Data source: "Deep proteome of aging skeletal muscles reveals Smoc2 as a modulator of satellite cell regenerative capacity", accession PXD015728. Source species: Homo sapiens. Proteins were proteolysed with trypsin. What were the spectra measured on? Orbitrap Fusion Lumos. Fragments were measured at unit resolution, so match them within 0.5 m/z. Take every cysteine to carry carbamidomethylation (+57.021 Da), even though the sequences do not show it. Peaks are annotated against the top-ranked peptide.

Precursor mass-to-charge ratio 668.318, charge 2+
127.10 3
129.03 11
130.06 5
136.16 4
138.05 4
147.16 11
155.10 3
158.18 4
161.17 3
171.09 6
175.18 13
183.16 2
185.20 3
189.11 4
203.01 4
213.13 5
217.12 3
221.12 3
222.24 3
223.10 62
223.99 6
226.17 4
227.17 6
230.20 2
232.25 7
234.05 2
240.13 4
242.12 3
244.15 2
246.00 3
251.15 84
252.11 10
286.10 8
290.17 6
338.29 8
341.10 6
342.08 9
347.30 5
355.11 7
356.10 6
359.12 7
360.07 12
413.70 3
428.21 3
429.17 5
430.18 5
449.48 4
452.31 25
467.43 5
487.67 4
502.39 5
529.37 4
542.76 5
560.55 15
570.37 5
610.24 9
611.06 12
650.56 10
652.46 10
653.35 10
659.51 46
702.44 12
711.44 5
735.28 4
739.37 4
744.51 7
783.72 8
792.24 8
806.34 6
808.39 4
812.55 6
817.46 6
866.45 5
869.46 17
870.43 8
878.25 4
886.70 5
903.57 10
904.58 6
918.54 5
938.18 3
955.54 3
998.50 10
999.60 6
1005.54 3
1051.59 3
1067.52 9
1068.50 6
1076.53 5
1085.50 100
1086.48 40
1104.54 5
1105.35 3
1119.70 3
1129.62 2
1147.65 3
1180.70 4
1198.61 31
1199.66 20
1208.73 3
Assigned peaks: 175.18: y1 +R, 347.30: y3 +AT, 869.46: y8, 998.50: y9 +E, 1085.50: y10 +S, 1198.61: y11 +L, 251.15: b2 +HL, 338.29: b3 +S, 739.37: b7, 158.18: y1-NH3, 1067.52: y10-H2O, 1180.70: y11-H2O, 808.39: b8-H2O, 223.10: a2, 659.51: precursor-H2O^2, 136.16: Imm-Y, 870.43: y8+i, 999.60: y9+i, 1086.48: y10+i, 1199.66: y11+i
Rank 1: HLSEGTNSYATR
Confidence: 0.99
Modifications: none | Theoretical neutral mass: 1334.6215 Da | Intensity explained: 51% | Backbone bonds with an ion: 7 of 11 | From protein: MORC family CW-type zinc finger protein 3 (MORC3, Q14149) | Location: 512-523 | Taxon: Homo sapiens | Measured neutral mass: 1334.621 Da